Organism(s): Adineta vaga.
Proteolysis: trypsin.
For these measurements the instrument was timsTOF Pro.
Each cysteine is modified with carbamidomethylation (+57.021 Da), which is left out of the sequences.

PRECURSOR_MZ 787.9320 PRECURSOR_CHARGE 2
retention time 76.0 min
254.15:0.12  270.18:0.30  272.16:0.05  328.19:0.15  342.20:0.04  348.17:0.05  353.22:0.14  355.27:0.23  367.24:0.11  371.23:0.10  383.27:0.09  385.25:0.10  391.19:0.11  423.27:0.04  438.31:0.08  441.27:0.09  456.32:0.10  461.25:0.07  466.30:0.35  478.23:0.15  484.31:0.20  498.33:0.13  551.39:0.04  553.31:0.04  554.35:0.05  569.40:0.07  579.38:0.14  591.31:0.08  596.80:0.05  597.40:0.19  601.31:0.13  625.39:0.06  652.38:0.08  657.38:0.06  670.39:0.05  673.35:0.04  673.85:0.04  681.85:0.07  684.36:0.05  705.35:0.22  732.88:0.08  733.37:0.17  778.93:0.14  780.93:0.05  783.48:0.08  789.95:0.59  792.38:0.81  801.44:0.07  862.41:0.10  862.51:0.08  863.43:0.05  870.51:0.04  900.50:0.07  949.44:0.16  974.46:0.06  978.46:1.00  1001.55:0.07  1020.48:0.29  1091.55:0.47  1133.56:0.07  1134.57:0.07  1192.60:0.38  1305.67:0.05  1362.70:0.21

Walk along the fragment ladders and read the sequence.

The 2+ precursor ion, m/z 787.9320, has neutral mass 1573.849 Da.

Reading from the C-terminal end, the y series starts at water plus a proton (19.018):
y? 391.19: +372.17 = a mass that would fit W + W
y? 478.23: +87.04 = S
y? 591.31: +113.08 = L/I
y? 705.35: +114.04 = N
y? 792.38: +87.03 = S
y? 978.46: +186.08 = W
y? 1091.55: +113.09 = L/I
y? 1192.60: +101.05 = T
y? 1305.67: +113.07 = L/I
y? 1362.70: +57.03 = G
Between the last y ion and the whole peptide (MH+): 212.16 = a gap that may be L/I + V (this step gives no order)

b-ion series, N-terminus onward, starting at 1.007 (a proton):
b? 270.18: +269.17 = a gap that may be L/I + R (this step gives no order)
b? 383.27: +113.09 = L/I
b? 484.31: +101.04 = T
b? 597.40: +113.09 = L/I
b? 783.48: +186.08 = W
b? 870.51: +87.03 = S

Partial sequence: [212.16]GLTLWSNLS[372.17]. Mass does not tell L from I, so L stands for either.

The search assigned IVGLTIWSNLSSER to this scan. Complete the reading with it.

- IV: calculated 212.152, observed 212.16
- SER: calculated 372.176, observed 372.17
Whole peptide: calculated 1573.846 Da, measured 1573.849.

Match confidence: almost certain, 99%
What each peak is: 254.15 = internal GLT-H2O, 270.18 = b3, 272.16 = internal GLT, 355.27 = a4, 371.23 = internal VGLT, 383.27 = b4, 385.25 = internal GLTI, 391.19 = y3, 456.32 = a5, 466.30 = b5-H2O, 478.23 = y4, 484.31 = b5, 569.40 = a6, 579.38 = b6-H2O, 591.31 = y5, 596.80 = y10++, 597.40 = b6, 673.35 = y12-NH3++, 673.85 = y12-NH3++ isotope, 681.85 = y12++, 705.35 = y6, 778.93 = p-H2O++, 783.48 = b7, 792.38 = y7, 870.51 = b8, 978.46 = y8, 1091.55 = y9, 1192.60 = y10, 1305.67 = y11, 1362.70 = y12
Likely interfering peptide: LVDLLASEADIVCR/2 at m/z 787.42, with 328.19 = b3, 441.27 = b4, 554.35 = b5, 625.39 = b6, 862.41 = y7, 949.44 = y8, 1020.48 = y9, 1133.56 = y10